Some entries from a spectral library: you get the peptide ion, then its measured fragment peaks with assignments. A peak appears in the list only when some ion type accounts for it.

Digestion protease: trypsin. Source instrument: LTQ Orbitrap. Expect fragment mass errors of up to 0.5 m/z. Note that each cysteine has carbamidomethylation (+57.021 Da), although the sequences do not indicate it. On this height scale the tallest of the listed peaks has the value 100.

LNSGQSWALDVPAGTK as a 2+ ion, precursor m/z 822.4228
[813.3,100] = prec-H2O++, [473.3,90] = y(5), [1171.7,54] = b(11), [871.5,47] = y(9), [800.5,43] = y(8), [572.5,36] = y(6)
[687.6,33] = y(7), [1153.7,28] = b(11)-H2O, [709.1,22] = y(14)++, [801.6,15] = y(8) isotope, [756.6,14] = b(7)-NH3, [1057.8,13] = y(10)
[940.7,13] = b(9)-NH3, [1172.8,12] = b(11) isotope, [755.4,12] = b(7)-H2O, [957.6,11] = b(9), [455.4,10] = y(5)-H2O, [1144.9,10] = y(11)
[939.6,9] = b(9)-H2O, [1054.6,9] = b(10)-H2O, [573.5,7] = y(6) isotope, [773.4,6] = b(7), [474.4,6] = y(5) isotope, [688.5,6] = y(7) isotope
[482.4,5] = b(5)-H2O
Conf.: near certain, 99%